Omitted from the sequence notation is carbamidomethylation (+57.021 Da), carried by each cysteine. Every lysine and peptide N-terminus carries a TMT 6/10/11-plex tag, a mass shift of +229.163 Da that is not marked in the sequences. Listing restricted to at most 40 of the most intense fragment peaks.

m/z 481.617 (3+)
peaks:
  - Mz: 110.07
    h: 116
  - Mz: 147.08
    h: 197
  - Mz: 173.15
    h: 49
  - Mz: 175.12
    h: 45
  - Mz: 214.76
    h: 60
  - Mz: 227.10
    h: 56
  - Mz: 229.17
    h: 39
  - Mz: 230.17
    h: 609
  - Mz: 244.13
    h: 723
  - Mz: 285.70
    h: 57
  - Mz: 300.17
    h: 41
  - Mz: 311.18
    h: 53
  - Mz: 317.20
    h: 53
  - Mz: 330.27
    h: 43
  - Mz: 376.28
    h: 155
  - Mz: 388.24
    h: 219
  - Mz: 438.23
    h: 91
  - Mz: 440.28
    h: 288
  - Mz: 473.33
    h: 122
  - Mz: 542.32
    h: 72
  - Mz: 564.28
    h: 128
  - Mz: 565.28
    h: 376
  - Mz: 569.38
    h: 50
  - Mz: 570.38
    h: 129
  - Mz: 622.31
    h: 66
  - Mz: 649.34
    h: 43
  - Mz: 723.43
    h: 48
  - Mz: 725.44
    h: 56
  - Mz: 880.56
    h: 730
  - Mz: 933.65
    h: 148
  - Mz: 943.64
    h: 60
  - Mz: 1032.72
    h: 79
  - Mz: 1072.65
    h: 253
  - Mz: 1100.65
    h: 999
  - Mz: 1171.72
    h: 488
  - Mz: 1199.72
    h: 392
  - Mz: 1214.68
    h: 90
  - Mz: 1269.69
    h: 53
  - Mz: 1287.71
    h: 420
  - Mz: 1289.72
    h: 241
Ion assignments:
147.08 y1
244.13 y2
317.20 b1
388.24 b2
542.32 b4
1100.65 b8
1199.72 b9
227.10 y2-17
1072.65 a8
1171.72 a9
230.17 cleaved tag
Leading candidate: SAPGGGSKVPQ
Confidence: firm
PTMs: only the fixed ones
Molecular formula: C57[13C]8H109N15[15N]2O19
Bond coverage: 6 of 10
Species: Homo sapiens
Specificity: one end was not made by the enzyme

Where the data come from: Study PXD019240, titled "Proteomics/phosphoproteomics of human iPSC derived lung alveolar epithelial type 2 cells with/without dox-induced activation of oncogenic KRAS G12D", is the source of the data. Sample: Homo sapiens. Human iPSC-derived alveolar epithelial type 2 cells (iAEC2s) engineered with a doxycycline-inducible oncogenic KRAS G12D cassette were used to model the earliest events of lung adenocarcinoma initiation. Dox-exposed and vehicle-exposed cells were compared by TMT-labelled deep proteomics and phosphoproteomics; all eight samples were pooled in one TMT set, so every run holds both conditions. The digesting enzyme was trypsin. Instrument for these spectra: Q Exactive HF-X. Fragment peaks have been charge-reduced to 1+ wherever their charge could be determined.